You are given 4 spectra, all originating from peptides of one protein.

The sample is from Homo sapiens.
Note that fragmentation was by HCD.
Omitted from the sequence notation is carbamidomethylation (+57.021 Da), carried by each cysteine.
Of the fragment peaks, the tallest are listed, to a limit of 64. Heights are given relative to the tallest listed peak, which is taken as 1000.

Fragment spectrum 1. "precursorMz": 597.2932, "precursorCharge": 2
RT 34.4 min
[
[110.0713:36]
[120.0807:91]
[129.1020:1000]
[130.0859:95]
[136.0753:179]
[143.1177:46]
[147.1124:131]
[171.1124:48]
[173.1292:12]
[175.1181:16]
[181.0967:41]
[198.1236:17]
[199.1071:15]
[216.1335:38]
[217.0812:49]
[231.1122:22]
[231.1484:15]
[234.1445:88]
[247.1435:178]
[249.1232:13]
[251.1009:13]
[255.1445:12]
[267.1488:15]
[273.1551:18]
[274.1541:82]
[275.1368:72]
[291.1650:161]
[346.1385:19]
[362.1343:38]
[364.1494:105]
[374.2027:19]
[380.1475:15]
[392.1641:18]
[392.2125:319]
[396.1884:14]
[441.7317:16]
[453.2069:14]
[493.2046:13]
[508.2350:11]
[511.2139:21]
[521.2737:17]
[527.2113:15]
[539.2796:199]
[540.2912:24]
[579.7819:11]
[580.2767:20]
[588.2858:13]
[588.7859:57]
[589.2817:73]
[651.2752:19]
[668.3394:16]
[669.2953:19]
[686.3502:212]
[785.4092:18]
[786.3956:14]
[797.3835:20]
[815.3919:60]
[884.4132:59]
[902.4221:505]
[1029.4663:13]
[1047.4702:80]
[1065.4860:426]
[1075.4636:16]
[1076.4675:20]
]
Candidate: KYSEFFTGSK [high, 99%]
Interpreted peaks: immonium F 120.0807, y1-H2O 129.1020, y1-NH3 130.0859, immonium Y 136.0753, y1 147.1124, y2-H2O 216.1335, SE internal 217.0812, FT-H2O internal 231.1122, y2 234.1445, FT internal 249.1232, YS internal 251.1009, y3-H2O 273.1551, b2-H2O 274.1541, b2-NH3 275.1368, y3 291.1650, SEF-H2O internal 346.1385, SEF internal 364.1494, y4-H2O 374.2027, y4 392.2125, FFT internal 396.1884, b4 508.2350, SEFF internal 511.2139, y5-H2O 521.2737, YSEF internal 527.2113, y5 539.2796, p-H2O++ 588.2858, p-NH3++ 588.7859, y6-H2O 668.3394, y6 686.3502, y7-H2O 797.3835, y7 815.3919, y8-H2O 884.4132, y8 902.4221, b9-H2O 1029.4663, b9 1047.4702, y9 1065.4860

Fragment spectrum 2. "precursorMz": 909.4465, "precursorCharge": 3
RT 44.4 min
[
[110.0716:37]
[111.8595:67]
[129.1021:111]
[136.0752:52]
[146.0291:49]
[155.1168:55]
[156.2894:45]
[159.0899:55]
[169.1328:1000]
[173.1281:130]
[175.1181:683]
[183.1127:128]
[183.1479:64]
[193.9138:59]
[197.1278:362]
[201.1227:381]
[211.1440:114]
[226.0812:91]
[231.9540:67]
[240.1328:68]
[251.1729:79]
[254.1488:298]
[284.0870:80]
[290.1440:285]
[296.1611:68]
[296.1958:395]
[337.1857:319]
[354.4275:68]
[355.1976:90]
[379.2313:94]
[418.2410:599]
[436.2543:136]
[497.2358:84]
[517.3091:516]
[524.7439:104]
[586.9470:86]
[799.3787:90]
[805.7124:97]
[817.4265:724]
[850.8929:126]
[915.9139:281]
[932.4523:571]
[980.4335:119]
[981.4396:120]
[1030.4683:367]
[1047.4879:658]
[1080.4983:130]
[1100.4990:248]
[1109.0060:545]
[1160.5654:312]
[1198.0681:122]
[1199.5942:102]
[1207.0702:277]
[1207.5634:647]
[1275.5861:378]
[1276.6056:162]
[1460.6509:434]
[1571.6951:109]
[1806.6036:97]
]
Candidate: ISLPVGTVENQQGQDIDDNWVKDR [high, 99%]
Interpreted peaks: immonium W 159.0899, PV-CO internal 169.1328, a2 173.1281, y1 175.1181, b2-H2O 183.1127, LP-CO internal 183.1479, PV internal 197.1278, b2 201.1227, LP internal 211.1440, PVG internal 254.1488, y2 290.1440, b3-H2O 296.1958, PVGT internal 355.1976, y3 418.2410, y4 517.3091, y6 817.4265, y15++ 915.9139, y7 932.4523, y16++ 980.4335, y8-NH3 1030.4683, y8 1047.4879, y18++ 1080.4983, y19-NH3++ 1100.4990, y19++ 1109.0060, y9 1160.5654, y21-H2O++ 1198.0681, y21++ 1207.0702, y21++ isotope 1207.5634, y10 1275.5861, b23++ 1276.6056, y12 1460.6509, y13-NH3 1571.6951

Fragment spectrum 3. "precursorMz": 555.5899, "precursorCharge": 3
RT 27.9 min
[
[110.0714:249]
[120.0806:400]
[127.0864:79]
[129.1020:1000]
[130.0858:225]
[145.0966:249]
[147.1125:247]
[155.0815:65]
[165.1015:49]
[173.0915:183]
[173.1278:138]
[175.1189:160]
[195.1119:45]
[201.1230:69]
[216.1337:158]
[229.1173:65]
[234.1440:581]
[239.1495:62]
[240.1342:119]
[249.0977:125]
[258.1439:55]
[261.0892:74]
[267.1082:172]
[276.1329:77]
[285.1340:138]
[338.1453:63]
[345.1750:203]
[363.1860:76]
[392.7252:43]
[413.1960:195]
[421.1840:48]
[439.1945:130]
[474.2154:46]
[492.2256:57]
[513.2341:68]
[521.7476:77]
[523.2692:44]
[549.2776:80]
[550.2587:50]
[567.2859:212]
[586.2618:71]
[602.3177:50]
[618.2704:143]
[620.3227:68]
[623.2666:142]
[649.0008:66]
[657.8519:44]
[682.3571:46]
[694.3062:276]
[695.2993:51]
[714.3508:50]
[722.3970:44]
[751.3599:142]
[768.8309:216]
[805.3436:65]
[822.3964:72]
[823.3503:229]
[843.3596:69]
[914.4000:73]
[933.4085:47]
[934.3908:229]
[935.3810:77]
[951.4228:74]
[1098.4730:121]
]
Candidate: KTAEHFQEAMEESK [high, 99%]
Interpreted peaks: immonium H 110.0714, immonium F 120.0806, y1-H2O 129.1020, y1-NH3 130.0858, y1 147.1125, y3-H2O++ 173.0915, y2-H2O 216.1337, y2 234.1440, EH-H2O internal 249.0977, ME internal 261.0892, EH internal 267.1082, FQ internal 276.1329, HF internal 285.1340, AEH internal 338.1453, y3-H2O 345.1750, y3 363.1860, b4-NH3 413.1960, TAEH internal 439.1945, y4-H2O 474.2154, y4 492.2256, b9-NH3++ 513.2341, b9++ 521.7476, b5-H2O 549.2776, b5-NH3 550.2587, b5 567.2859, y10++ 618.2704, y5 623.2666, y6 694.3062, b6 714.3508, y13++ 768.8309, y7-H2O 805.3436, y7 823.3503, y8-NH3 934.3908, y9 1098.4730

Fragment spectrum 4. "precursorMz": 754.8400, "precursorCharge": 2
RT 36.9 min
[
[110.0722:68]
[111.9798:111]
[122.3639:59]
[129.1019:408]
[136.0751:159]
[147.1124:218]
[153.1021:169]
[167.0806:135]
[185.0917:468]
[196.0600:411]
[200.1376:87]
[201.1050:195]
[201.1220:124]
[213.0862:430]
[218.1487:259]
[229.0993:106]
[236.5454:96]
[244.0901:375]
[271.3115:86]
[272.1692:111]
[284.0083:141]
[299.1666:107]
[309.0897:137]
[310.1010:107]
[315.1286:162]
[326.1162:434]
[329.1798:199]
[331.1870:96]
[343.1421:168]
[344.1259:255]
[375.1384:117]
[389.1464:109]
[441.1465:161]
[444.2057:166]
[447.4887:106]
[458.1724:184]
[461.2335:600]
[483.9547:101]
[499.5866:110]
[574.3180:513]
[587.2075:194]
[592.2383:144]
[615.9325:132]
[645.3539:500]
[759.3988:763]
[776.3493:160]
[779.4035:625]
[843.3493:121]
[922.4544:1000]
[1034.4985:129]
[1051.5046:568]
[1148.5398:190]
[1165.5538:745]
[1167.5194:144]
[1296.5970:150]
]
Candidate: DPMNEYNALNEAK [high, 99%]
Interpreted peaks: y1-H2O 129.1019, immonium Y 136.0751, y1 147.1124, a2 185.0917, y2-H2O 200.1376, PM-CO internal 201.1050, y2-NH3 201.1220, b2 213.0862, y2 218.1487, PM internal 229.0993, NE internal 244.0901, NEA internal 315.1286, b3-H2O 326.1162, y3-H2O 329.1798, PMN internal 343.1421, b3 344.1259, b4-NH3 441.1465, y4-NH3 444.2057, b4 458.1724, y4 461.2335, y5 574.3180, b5 587.2075, y6 645.3539, y7 759.3988, y8 922.4544, y9 1051.5046, y10 1165.5538, y11 1296.5970

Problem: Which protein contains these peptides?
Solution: 45 kDa calcium-binding protein (SDF4, Q9BRK5).

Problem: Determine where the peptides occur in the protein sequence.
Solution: KTAEHFQEAMEESK (130-143), ISLPVGTVENQQGQDIDDNWVKDR (259-282), DPMNEYNALNEAK (308-320), KYSEFFTGSK (341-350).

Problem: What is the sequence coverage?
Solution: Sequence coverage is 17% (61 of 362 residues).